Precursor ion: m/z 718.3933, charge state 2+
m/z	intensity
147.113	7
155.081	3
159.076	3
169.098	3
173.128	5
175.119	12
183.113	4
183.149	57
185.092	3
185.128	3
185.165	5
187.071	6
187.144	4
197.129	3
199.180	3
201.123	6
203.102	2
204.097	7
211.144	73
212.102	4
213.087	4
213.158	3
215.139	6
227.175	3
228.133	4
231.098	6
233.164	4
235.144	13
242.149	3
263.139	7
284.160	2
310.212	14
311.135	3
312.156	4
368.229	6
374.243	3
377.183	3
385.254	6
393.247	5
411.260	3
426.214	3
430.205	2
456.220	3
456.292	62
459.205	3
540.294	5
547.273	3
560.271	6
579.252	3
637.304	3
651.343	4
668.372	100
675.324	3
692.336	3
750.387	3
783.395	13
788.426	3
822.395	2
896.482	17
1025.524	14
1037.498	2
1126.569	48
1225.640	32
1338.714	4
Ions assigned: int(DA-CO) (159.076), int(AP) (169.098), int(VT-CO) (173.128), y1 (175.119), int(VT-H2O) (183.113), a2 (183.149), int(DP-CO) (185.092), int(LV-CO) (185.165), int(DA) (187.071), int(VT) (201.123), int(TE-CO) (203.102), b2 (211.144), int(DP) (213.087), int(LV) (213.158), int(TE) (231.098), b3 (310.212), y3-NH3 (368.229), y3 (385.254), b4-H2O (393.247), b4 (411.260), y4 (456.292), int(TELD) (459.205), y6-NH3 (651.343), y6 (668.372), y7 (783.395), y8 (896.482), y9 (1025.524), y10 (1126.569), y11 (1225.640), y12 (1338.714)
Matches:
- PLVTELDPDAPIR 0.99
Formula: C64H106N16O21
Bonds covered: 10 of 12
Protein: Nuclear pore complex protein Nup107 (NUP107, P57740)
Protein positions: 318-330
Species: Homo sapiens
Neutral mass: 1434.772 Da

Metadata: The analysed material came from Homo sapiens. Sample conditions: material: cells; extract: streptavidin pull-down of biotinylated proteins. Proteolysis: trypsin. Measurements were performed with Q Exactive HF as the instrument. Multiply charged fragments may be listed at their singly charged m/z, since the data were charge-deconvoluted.